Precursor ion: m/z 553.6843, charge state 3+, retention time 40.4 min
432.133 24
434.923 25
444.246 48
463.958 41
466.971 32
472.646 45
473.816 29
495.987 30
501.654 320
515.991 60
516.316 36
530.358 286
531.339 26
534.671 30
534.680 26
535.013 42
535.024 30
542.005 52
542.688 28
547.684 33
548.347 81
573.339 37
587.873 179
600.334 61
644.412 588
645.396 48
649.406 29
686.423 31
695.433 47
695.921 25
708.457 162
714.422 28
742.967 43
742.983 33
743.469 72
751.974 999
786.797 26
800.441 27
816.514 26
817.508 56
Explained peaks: 751.97 [y(12)++] | 644.41 [y(10)++] | 501.65 [y(12)+++] | 530.36 [y(8)++] | 587.87 [y(9)++] | 708.46 [y(11)++] | 743.47 [y(12)-NH3++] | 600.33 [b(6)] | 444.25 [int(SKLD)] | 472.65 [y(11)+++] | 742.97 [y(12)-H2O++] | 535.01 [y(13)+++ 13C] | 573.34 [b(10)++] | 547.68 [p-H2O+++] | 473.82 [y(7)++] | 534.68 [y(13)+++] | 816.51 [y(6)-NH3]
Interpretation: GVSKLDILYRRLLL, probability 0.99
Chemical formula: C77H135N21O19 | Theoretical neutral mass: 1658.0243 Da | Error: +4.1 ppm | Explained intensity: 78% | Bond coverage: 8 of 13 | Protein's organism: Mus musculus | Residues whose order the peaks leave open: L8-R10, R11-L14

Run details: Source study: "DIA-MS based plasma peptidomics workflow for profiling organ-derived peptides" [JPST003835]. Sample: Mus musculus. Experimental condition: material: liver; extract: endogenous peptide extract. Peptides analyzed as is, no protease digest. Instrument | timsTOF HT.